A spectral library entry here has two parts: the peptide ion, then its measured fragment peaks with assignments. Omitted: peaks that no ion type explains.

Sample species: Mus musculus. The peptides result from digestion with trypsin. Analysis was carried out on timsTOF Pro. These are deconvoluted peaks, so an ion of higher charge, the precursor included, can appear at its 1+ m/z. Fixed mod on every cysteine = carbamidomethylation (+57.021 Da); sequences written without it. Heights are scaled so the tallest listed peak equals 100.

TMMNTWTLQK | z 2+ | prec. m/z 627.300
{329.1916, 24} = y(5)-H2O²⁺
{388.2531, 15} = y(3)
{489.2990, 54} = y(4)
{776.4281, 22} = y(6)
{890.4708, 67} = y(7)
{1004.4824, 15} = y(8)-NH3
{1021.5099, 100} = y(8)
Assignment confidence: very strong

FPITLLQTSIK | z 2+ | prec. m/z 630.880
{329.2140, 6} = y(3)-H2O
{448.2705, 6} = y(4)
{572.3386, 14} = b(5)
{576.3366, 18} = y(5)
{666.4156, 11} = int(PITLLQ)
{671.4068, 6} = y(6)-H2O
{685.4240, 9} = b(6)
{689.4144, 45} = y(6)
{802.4974, 30} = y(7)
{813.4760, 8} = b(7)
{903.5507, 100} = y(8)
{999.6121, 6} = y(9)-NH3
{1016.6346, 54} = y(9)
{1113.6775, 54} = y(10)
Assignment confidence: very strong

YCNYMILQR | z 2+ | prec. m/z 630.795
{303.1732, 8} = y(2)
{324.0955, 9} = b(2)
{399.2311, 11} = y(3)-NH3
{409.1481, 12} = int(NYM)
{416.2567, 26} = y(3)
{438.1375, 16} = b(3)
{522.2330, 6} = int(NYMI)
{529.3423, 43} = y(4)
{660.3846, 57} = y(5)
{823.4456, 62} = y(6)
{920.4642, 11} = y(7)-NH3
{937.4902, 100} = y(7)
{1080.4974, 10} = y(8)-NH3
{1097.5135, 18} = y(8)
Assignment confidence: very strong